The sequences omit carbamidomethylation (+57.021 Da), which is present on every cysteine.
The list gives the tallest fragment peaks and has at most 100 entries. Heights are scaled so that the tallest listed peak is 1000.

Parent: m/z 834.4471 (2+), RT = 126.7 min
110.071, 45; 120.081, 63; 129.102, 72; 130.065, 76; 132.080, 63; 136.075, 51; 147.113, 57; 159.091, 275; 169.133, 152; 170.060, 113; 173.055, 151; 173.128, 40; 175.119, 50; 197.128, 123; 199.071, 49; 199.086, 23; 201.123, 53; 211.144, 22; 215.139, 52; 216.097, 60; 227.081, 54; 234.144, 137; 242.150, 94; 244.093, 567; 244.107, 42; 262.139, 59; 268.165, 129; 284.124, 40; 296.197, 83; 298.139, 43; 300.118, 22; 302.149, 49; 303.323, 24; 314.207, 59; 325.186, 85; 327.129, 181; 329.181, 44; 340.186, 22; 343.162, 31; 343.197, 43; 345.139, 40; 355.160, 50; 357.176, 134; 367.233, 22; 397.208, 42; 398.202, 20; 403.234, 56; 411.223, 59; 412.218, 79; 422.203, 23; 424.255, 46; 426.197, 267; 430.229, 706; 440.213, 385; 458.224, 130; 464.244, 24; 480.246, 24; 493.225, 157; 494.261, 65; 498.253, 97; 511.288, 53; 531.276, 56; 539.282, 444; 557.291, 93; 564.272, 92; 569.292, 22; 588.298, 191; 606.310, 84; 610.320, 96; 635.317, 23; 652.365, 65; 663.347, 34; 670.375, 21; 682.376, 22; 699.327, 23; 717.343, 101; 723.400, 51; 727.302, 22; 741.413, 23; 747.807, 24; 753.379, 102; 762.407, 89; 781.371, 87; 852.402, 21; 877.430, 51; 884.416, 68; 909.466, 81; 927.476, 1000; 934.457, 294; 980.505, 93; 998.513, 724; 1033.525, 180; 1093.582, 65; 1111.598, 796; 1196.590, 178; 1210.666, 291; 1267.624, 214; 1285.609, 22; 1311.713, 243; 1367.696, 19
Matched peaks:
- y1-H2O, 129.102
- y1, 147.113
- b2, 173.055
- internal TV-CO, 173.128
- internal LT-H2O, 197.128
- internal TV, 201.123
- internal PL, 211.144
- internal LT, 215.139
- a3, 216.097
- internal GAL, 242.150
- b3, 244.093
- y2, 262.139
- internal PAD, 284.124
- internal LTV-H2O, 296.197
- internal LTV, 314.207
- a4, 329.181
- internal PLE, 340.186
- internal GALT, 343.197
- b4, 357.176
- internal PLEG, 397.208
- internal APLE, 411.223
- y4-H2O, 412.218
- y4, 430.229
- b5-H2O, 440.213
- b5, 458.224
- y9++, 464.244
- internal PLEGT, 498.253
- y5, 531.276
- b6-H2O, 539.282
- b6, 557.291
- y6, 588.298
- b7-H2O, 652.365
- b7, 670.375
- y7-H2O, 699.327
- y7, 717.343
- b8-H2O, 723.400
- b8, 741.413
- y9-H2O, 909.466
- y9, 927.476
- y10-H2O, 980.505
- y10, 998.513
- y11-H2O, 1093.582
- y11, 1111.598
- y12, 1210.666
- y13, 1311.713
Peptide: DGALTVIAPLEGTPADK
Certainty: 90%
Alternative assignments: DGALTVIAPIEGTPADK (10%)
Mass alone cannot separate the I and L versions.
Molecular formula: C73H122N18O26 | Monoisotopic mass: 1666.8778 Da | Error: +1.1 ppm | Matched intensity: 64% | Bonds covered: 13 of 16 | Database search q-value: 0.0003 | Order not shown by the fragments: D1-G2, P9-L10, P14-A15

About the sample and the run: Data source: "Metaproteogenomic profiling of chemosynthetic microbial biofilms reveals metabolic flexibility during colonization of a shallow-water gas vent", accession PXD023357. Experimental condition: organism: microbial mat metagenome (Epsilon- and Gammaproteobacteria); material: filamentous microbial biofilm; setting: shallow-water marine gas vent, about 3 m depth; extract: total protein, Laemmli buffer and urea, in-gel trypsin digest; method: label-free nanoLC-MS/MS, C18, Q Exactive HF, data-dependent acquisition. Proteolysis was carried out with trypsin.